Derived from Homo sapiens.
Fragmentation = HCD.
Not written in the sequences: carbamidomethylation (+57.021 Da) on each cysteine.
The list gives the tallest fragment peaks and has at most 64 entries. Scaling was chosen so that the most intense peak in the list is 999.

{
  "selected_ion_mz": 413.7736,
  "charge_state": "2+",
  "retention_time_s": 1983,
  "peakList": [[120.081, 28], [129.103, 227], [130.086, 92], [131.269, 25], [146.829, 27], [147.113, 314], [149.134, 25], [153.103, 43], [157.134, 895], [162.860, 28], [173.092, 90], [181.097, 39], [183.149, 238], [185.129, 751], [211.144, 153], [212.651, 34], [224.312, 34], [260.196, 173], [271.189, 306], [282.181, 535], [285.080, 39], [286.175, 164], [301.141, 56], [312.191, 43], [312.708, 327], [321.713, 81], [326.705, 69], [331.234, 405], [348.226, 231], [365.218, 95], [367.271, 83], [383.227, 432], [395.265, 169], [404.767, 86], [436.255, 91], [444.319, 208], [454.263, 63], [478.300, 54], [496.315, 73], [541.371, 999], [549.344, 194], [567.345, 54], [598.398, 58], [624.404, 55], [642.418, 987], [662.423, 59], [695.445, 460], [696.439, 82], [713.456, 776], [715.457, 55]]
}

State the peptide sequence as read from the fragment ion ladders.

Converting the precursor at m/z 413.7736 (2+) to neutral mass gives 825.533 Da.

y series (read from the C-terminus; start 19.018, water plus a proton):
y1 147.113: +128.095 = K
y2 260.196: +113.083 = L/I
y3 331.234: +71.038 = A
y4 444.319: +113.085 = L/I
y5 541.371: +97.052 = P
y6 642.418: +101.047 = T
y7 713.456: +71.038 = A
Step from the last y ion to MH+: 113.08 = L/I

b series, N-terminal residue first, counted from a proton (1.007):
b2 185.129: +184.122 = tentatively A + L/I, order unknown
b3 286.175: +101.046 = T
b4 383.227: +97.052 = P
b5 496.315: +113.088 = L/I
b6 567.345: +71.030 = A
MH+ less water exceeds the last b ion by 241.18, corresponding to tentatively K + L/I, order unknown

Sequence matched: LATPIAIK (theoretical mass 825.532 Da). The mass differences alone cannot distinguish L from I.

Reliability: 0.99
Labelled peaks: 129.103 y1-18 | 130.086 y1-17 | 147.113 y1 | 157.134 a2 | 173.092 int. AT | 183.149 int. PI-28 | 185.129 b2 | 211.144 int. PI | 260.196 y2 | 271.189 y5^2 | 282.181 int. PIA | 286.175 b3 | 312.191 int. TPI | 312.708 y6-18^2 | 321.713 y6^2 | 331.234 y3 | 348.226 y7-18^2 | 365.218 b4-18 | 383.227 b4 | 395.265 int. PIAI | 404.767 parent-18^2 | 444.319 y4 | 478.300 b5-18 | 496.315 b5 | 541.371 y5 | 549.344 b6-18 | 567.345 b6 | 624.404 y6-18 | 642.418 y6 | 662.423 b7-18 | 695.445 y7-18 | 713.456 y7